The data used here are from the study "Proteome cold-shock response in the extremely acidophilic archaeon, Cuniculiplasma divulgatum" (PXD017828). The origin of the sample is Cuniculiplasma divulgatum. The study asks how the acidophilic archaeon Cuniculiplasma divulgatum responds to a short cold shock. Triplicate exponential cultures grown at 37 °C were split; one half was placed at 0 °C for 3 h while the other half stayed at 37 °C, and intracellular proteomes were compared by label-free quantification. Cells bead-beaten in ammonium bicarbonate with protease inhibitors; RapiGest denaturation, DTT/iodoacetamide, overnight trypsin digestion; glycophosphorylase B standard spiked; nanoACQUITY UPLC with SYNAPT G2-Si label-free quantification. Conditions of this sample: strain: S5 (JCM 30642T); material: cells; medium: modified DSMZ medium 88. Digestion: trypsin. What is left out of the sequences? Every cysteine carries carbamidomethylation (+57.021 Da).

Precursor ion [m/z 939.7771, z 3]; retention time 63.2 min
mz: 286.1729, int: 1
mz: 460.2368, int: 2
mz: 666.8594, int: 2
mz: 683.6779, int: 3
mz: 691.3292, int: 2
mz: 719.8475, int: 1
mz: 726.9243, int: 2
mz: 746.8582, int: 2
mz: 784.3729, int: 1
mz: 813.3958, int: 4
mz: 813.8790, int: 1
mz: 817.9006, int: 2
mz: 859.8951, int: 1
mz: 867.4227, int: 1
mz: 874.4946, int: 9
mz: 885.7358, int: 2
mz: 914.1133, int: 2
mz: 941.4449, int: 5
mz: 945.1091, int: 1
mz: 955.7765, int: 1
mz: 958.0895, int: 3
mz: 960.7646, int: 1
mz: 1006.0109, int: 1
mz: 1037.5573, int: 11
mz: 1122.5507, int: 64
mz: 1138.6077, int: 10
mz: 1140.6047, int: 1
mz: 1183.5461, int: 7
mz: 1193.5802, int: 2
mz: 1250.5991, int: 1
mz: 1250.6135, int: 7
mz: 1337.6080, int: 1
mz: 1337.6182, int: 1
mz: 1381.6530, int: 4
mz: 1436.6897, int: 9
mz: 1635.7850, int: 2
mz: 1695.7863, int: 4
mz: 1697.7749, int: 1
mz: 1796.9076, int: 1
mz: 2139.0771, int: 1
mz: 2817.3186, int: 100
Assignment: LATPANWQEGDPGVMGAPGTLEESYAR
Assignment confidence: 90%
Molecular formula: C122H185N33O42S; Monoisotopic mass: 2816.3076 Da; Error: +0.7 ppm; Matched intensity: 71%; Protein match: Peroxiredoxin (CPM_1688, A0A1N5W8P0); Protein positions: 162-188; Species: Cuniculiplasma divulgatum; Stretches of unproven order: L1-T3, P4-D11, P12-G13, P18-T20, L21-R27
Fragment assignments: [(2817.32, "precursor+"), (1122.55, "y10+"), (1436.69, "b14+"), (1183.55, "b11+"), (1695.79, "b17+"), (1381.65, "y13+"), (691.33, "y13++"), (817.90, "y16++"), (1193.58, "y11+"), (867.42, "y7+"), (1250.60, "y12+"), (1337.61, "b13+"), (286.17, "b3+")]